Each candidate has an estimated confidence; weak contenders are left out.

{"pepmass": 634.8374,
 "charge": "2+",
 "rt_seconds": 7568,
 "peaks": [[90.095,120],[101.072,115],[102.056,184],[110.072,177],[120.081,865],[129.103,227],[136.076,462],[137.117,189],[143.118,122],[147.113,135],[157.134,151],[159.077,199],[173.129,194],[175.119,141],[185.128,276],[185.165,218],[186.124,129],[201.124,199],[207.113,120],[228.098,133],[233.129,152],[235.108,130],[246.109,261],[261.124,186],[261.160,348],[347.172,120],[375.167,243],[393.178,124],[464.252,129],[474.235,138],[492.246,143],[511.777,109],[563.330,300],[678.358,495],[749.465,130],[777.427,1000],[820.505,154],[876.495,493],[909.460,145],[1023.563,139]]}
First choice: TGSFVVDFALGR
Confidence: 99%
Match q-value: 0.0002
Protein: Lamin-B receptor (LBR, Q8MLV1)
Order taken from the database: T1-G2, F8-G11
Fragment matches: immonium F (120.08), internal AL-CO (157.13), b(2) (159.08), y(1) (175.12), internal AL (185.13), internal SF-CO (207.11), b(3)-H2O (228.10), internal SF (235.11), b(3) (246.11), b(4)-H2O (375.17), b(4) (393.18), a(5) (464.25), b(5)-H2O (474.24), b(5) (492.25), y(5) (563.33), y(6) (678.36), y(7) (777.43), y(8) (876.50), y(9) (1023.56)

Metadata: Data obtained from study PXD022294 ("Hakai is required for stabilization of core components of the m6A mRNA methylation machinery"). Taxon: Drosophila melanogaster. Sample conditions: strain: S2R+; material: cells; silac mix: Hakai knockdown (heavy) vs lacZ control knockdown (light), forward. Digestion was done with trypsin. Acquisition: HCD on Q Exactive Plus.